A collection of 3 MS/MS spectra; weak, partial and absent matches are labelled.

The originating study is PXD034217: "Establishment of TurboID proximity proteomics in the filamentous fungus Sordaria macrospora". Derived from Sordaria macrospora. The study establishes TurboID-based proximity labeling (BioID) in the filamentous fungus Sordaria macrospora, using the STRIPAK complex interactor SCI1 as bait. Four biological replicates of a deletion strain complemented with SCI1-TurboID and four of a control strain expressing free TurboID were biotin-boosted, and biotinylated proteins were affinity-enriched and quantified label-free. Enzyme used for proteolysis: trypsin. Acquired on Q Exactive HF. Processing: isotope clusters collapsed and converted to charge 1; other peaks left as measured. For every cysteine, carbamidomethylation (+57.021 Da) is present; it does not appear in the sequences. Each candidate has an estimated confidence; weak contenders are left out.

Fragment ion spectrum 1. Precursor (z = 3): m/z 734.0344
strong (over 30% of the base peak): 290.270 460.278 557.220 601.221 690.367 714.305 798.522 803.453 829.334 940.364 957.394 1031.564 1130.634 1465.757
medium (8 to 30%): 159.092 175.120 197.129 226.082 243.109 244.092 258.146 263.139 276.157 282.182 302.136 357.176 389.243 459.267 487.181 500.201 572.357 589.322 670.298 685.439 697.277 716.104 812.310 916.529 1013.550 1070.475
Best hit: NQDENIDQLVS[Formyl]ILTEALEK (prob. 90%)
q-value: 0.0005
Annotated peaks: 226.082 -> b2-NH3; 243.109 -> b2; 244.092 -> internal-QD; 258.146 -> y2-H2O; 276.157 -> y2; 302.136 -> internal-TEA; 357.176 -> internal-ENI; 389.243 -> y3; 460.278 -> y4; 487.181 -> b4; 589.322 -> y5; 601.221 -> b5; 690.367 -> y6; 697.277 -> b6-NH3; 714.305 -> b6; 803.453 -> y7; 812.310 -> b7-NH3; 829.334 -> b7; 916.529 -> y8; 940.364 -> b8-NH3; 957.394 -> b8; 1013.550 -> y9-H2O; 1031.564 -> y9; 1070.475 -> b9; 1130.634 -> y10

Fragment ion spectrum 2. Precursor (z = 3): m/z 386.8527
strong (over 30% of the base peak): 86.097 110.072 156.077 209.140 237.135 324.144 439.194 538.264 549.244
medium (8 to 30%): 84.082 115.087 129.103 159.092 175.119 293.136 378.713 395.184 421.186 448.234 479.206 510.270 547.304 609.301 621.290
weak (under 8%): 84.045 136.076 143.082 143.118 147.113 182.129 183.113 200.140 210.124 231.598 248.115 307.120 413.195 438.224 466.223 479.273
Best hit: HVSDVAAWHH (prob. 99%)
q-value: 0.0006
Annotated peaks: 110.072 -> H immonium; 115.087 -> internal-AA-CO; 143.082 -> internal-AA; 156.077 -> y1; 159.092 -> W immonium; 209.140 -> a2; 237.135 -> b2; 293.136 -> y2; 324.144 -> internal-WH; 395.184 -> internal-AWH; 421.186 -> b4-H2O; 439.194 -> b4; 466.223 -> internal-AAWH; 510.270 -> a5; 538.264 -> b5; 609.301 -> b6; 621.290 -> y5

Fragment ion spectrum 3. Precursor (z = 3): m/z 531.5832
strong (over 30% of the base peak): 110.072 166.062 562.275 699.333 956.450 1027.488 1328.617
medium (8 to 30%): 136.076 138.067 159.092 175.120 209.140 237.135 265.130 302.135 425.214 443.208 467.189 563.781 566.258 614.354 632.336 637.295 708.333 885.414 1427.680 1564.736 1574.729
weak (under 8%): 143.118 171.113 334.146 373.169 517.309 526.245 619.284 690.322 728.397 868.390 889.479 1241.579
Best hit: [Formyl]-HVSDVAAWHHSYR (prob. 80%)
Annotated peaks: 110.072 -> H immonium; 136.076 -> Y immonium; 138.067 -> a1; 143.118 -> internal-VA-CO; 159.092 -> W immonium; 166.062 -> b1; 171.113 -> internal-VA; 175.120 -> y1; 237.135 -> a2; 265.130 -> b2; 302.135 -> internal-VSD; 425.214 -> y3; 443.208 -> y6++; 467.189 -> b4; 562.275 -> y4; 563.781 -> y9++; 566.258 -> b5; 619.284 -> b6-H2O; 637.295 -> b6; 690.322 -> b7-H2O; 699.333 -> y5; 708.333 -> b7; 868.390 -> y6-NH3; 885.414 -> y6; 956.450 -> y7; 1027.488 -> y8; 1241.579 -> y10; 1328.617 -> y11; 1427.680 -> y12